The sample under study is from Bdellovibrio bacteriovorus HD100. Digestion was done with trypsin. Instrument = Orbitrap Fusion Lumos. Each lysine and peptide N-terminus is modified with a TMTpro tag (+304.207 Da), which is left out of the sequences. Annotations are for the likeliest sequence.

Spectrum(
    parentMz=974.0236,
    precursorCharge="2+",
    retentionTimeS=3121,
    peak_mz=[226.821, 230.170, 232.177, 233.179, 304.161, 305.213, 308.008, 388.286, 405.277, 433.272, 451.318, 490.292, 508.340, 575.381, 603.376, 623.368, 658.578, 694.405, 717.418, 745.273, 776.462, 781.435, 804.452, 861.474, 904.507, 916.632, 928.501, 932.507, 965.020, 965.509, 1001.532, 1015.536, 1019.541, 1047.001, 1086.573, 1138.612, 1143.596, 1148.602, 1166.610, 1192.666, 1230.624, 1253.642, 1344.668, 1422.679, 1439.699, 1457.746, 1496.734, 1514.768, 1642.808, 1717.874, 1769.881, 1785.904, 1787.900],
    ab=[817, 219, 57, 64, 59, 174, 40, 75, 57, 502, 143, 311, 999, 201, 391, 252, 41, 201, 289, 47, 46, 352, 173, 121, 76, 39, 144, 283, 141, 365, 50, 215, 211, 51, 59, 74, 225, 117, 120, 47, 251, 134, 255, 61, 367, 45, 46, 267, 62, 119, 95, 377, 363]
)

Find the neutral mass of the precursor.
From (m/z − 1.00728) × 2 we get 1946.033 Da.

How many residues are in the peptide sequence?
The peptide is 14 residues long.

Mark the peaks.
y1 (451.32), y2 (508.34), y3 (623.37), y4 (694.41), y5 (781.44), y6 (928.50), y7 (1015.54), y8 (1086.57), y9 (1143.60), y10 (1230.62), y11 (1344.67), y12 (1457.75), y13 (1514.77), b1 (433.27), b2 (490.29), b3 (603.38), b4 (717.42), b5 (804.45), b6 (861.47), b7 (932.51), b8 (1019.54), b9 (1166.61), b10 (1253.64), b12 (1439.70), b13 (1496.73), b8-H2O (1001.53), b9-H2O (1148.60), b12-NH3 (1422.68), a1 (405.28), a3 (575.38), a9 (1138.61), precursor-H2O++ (965.02), precursor-NH3++ (965.51), tag ion (305.21)

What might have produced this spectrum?
QGINSGASFSADGK
Confidence: almost certain

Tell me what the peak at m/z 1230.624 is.
What appears at m/z 1230.624 is y10, namely the last 10 residues (SGASFSADGK), charge 1+.